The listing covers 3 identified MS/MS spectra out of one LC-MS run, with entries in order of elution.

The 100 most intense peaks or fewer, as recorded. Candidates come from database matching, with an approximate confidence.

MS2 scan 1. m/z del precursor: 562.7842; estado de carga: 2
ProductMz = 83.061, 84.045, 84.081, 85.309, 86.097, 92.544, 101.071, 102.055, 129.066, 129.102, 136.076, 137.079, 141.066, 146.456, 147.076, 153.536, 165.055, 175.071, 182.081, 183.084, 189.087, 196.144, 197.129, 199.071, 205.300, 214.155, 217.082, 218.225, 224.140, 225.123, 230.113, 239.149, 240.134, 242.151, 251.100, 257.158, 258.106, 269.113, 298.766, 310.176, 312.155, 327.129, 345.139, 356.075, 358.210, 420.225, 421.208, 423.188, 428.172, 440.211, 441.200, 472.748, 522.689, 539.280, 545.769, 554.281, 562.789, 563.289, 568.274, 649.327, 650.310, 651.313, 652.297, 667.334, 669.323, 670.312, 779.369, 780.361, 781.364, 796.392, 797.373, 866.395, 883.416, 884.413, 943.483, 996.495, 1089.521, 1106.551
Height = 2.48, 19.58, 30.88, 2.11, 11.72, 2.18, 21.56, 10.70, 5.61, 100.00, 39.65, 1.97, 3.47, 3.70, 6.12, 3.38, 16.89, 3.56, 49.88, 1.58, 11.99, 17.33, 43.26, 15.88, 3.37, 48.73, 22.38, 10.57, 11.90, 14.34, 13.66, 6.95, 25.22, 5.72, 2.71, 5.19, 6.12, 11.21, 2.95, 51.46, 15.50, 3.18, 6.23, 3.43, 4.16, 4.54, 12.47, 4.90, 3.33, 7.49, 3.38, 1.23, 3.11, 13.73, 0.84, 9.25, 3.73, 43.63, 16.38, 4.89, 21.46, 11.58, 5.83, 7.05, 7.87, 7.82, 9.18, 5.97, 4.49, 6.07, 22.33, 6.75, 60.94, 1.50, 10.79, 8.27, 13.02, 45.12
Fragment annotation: 182.08: y1, 310.18: y2, 539.28: y4, 667.33: y5, 796.39: y6, 883.42: y7, 996.50: y8, 242.15: b2, 943.48: b8, 420.23: y3-H2O, 421.21: y3-NH3, 649.33: y5-H2O, 650.31: y5-NH3, 779.37: y6-NH3, 866.40: y7-NH3, 224.14: b2-H2O, 225.12: b2-NH3, 312.16: b3-NH3, 440.21: b4-H2O, 441.20: b4-NH3, 568.27: b5-H2O, 669.32: b6-H2O, 670.31: b6-NH3, 797.37: b7-H2O, 101.07: a1, 214.16: a2, 189.09: internal SE-CO, 199.07: internal SE-H2O, 217.08: internal SE, 230.11: internal QT, 257.16: internal QK, 258.11: internal EQ, 327.13: internal SEQ-H2O, 345.14: internal SEQ, 358.21: internal TQK, 84.05: E-H2O immonium, 84.08: K-NH3 immonium, 86.10: L/I immonium, 102.06: E immonium, 136.08: Y immonium, 137.08: Y immonium 13C, 183.08: y1 13C, 651.31: y5-NH3 13C, 884.41: y7 13C
Ranked matches: {"QLSEQTQKY": "99%"}
Molecular formula: C48H77N13O18
Matched intensity: 61%
Protein: Uveal autoantigen with coiled-coil domains and ankyrin repeats (UACA, Q9BZF9)
Location: 1008-1016

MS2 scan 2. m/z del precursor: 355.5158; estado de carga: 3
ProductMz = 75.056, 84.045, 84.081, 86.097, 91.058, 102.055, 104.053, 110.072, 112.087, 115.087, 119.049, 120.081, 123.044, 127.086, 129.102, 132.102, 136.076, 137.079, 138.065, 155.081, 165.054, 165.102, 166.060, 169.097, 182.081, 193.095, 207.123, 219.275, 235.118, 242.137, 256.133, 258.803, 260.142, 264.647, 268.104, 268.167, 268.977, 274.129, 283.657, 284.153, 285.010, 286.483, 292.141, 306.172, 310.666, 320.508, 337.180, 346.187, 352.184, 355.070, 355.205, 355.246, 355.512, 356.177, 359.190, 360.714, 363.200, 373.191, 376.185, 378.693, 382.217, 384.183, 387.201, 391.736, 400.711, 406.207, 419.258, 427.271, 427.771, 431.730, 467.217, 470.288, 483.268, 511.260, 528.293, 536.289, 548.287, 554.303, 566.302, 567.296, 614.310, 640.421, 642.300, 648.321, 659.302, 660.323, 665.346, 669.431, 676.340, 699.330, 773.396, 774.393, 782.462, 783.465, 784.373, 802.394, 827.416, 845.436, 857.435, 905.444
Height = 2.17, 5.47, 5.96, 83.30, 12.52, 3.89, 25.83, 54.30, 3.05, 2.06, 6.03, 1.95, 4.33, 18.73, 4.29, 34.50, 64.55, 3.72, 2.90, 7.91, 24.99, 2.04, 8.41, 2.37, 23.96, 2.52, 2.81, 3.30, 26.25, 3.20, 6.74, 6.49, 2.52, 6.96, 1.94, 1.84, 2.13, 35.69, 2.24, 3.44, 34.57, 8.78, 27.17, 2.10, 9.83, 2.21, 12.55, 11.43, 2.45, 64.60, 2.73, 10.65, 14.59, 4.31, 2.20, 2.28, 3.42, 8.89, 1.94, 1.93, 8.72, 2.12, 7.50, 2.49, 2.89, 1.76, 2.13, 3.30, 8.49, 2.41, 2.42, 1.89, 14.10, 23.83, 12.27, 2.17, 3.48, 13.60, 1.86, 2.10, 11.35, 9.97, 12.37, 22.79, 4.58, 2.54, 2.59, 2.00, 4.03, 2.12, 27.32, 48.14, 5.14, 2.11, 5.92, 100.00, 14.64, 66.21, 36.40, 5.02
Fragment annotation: 132.10: y1, 548.29: y4, 676.34: y5, 773.40: y6, 387.20: y6(2+), 155.08: b2, 292.14: b3, 337.18: b6(2+), 802.39: b7, 467.22: b8(2+), 378.69: y6-NH3(2+), 274.13: b3-H2O, 784.37: b7-H2O, 127.09: a2, 355.51: precursor(3+), 382.22: internal PQR, 511.26: internal PQRE, 642.30: internal PQREM, 84.05: E-H2O immonium, 86.10: L/I immonium, 102.06: E immonium, 104.05: M immonium, 110.07: H immonium, 112.09: R-NH3 immonium
Ranked matches: {"GPHPQREML": "99%"}
Molecular formula: C45H73N15O13S
Matched intensity: 42%
Protein: Hyccin (HYCC1, Q9BYI3)
Location: 164-172

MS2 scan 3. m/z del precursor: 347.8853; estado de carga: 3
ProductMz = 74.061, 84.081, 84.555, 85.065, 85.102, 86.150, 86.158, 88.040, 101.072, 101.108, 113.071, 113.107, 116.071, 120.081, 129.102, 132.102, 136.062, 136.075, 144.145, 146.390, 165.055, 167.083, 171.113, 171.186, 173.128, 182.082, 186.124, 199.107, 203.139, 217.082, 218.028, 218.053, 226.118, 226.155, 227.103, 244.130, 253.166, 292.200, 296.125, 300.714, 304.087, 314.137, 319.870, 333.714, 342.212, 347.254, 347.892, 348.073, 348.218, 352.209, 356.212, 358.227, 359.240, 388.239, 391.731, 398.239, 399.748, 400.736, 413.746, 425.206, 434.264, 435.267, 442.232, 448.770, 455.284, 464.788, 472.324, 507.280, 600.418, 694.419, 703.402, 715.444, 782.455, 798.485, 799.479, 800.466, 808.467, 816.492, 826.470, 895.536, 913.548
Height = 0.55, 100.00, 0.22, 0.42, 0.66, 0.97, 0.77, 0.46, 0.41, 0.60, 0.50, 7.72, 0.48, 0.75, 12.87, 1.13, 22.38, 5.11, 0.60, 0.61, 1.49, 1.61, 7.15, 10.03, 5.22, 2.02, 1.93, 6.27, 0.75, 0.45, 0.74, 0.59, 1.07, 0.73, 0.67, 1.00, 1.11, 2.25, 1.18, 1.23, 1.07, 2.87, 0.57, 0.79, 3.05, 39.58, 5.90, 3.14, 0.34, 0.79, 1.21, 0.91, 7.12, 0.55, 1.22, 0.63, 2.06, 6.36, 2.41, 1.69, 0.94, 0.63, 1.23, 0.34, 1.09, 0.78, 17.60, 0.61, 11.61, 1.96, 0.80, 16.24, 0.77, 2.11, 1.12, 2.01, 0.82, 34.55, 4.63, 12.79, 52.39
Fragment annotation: 132.10: y1, 203.14: y2, 359.24: y3, 472.32: y4, 600.42: y5, 300.71: y5(2+), 715.44: y6, 358.23: y6(2+), 816.49: y7, 913.55: y8, 226.16: b2, 442.23: b4, 342.21: b6(2+), 292.20: y5-NH3(2+), 798.49: y7-H2O, 799.48: y7-NH3, 399.75: y7-H2O(2+), 895.54: y8-H2O, 448.77: y8-NH3(2+), 425.21: b4-NH3, 101.11: a1, 171.11: internal PT-CO, 199.11: internal PT, 217.08: internal TD, 244.13: internal DK, 296.13: internal PTD-H2O, 314.14: internal PTD, 74.06: T immonium, 84.08: K-NH3 immonium, 88.04: D immonium
Ranked matches: {"KPTDKLRAL": "99%"}
Molecular formula: C46H84N14O13
Matched intensity: 64%

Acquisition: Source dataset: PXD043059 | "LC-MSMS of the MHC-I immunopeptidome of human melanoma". The sample was taken from Homo sapiens. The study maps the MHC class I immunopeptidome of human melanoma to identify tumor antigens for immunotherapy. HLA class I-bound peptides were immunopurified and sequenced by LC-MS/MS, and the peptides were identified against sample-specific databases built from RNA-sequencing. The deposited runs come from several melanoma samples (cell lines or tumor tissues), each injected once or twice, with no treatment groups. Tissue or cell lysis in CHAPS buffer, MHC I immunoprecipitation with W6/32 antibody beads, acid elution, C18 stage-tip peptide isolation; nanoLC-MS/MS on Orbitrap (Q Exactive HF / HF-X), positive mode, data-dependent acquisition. Experimental condition: extract: MHC class I immunoprecipitated peptides. The spectra come from peptides that were not subjected to protease digestion.